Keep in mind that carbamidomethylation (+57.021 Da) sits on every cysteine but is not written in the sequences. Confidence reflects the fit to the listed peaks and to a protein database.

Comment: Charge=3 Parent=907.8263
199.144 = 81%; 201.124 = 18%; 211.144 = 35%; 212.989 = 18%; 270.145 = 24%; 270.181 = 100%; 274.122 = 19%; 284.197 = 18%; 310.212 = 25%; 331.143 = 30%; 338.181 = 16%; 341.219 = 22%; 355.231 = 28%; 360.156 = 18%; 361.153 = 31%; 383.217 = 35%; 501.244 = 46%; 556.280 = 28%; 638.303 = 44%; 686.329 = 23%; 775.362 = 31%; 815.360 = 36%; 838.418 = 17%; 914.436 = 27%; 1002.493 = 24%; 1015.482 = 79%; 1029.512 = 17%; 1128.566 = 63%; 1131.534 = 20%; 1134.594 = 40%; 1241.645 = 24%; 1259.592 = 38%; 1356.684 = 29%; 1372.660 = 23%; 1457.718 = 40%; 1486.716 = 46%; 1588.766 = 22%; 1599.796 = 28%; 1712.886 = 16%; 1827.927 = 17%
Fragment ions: y2+ +YR 338.181; y3+ +Y 501.244; y4+ +H 638.303; y5+ +H 775.362; y7+ +NL 1002.493; y8+ +E 1131.534; y9+ +Q 1259.592; y10+ +L 1372.660; y11+ +N 1486.716; y12+ +L 1599.796; y13+ +L 1712.886; y14+ +D 1827.927; y16++ +VM 1029.512; y18++ +PI 1134.594; b2+ +VV 199.144; b3+ +A 270.181; int PI 211.144; int VAI 284.197; int PIV 310.212; int LLN 341.219; int VAIA 355.231; int MDL 360.156; int PIVMD 556.280
Ranked matches:
* VVAIAPIVMDLLNLQENLHHYYR - firm, 99%
Modifications: none
Elemental formula: C125H197N33O33S
Monoisotopic mass: 2720.4472 Da
Precursor error: +3.6 ppm
Apparently also in the isolation window: SLCLMLGPDFMTDIITVETSDHAR [z=3] - b2+ 201.124; b3+ 361.153; y3+ 383.217; y7+ 815.360; y8+ 914.436; y9+ 1015.482; y10+ 1128.566; y11+ 1241.645; y13+ 1457.718; y14+ 1588.766

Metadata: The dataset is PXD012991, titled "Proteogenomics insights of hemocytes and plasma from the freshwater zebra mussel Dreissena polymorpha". Sample: Dreissena polymorpha. The proteins were cleaved with trypsin. Note that the instrument was Q Exactive.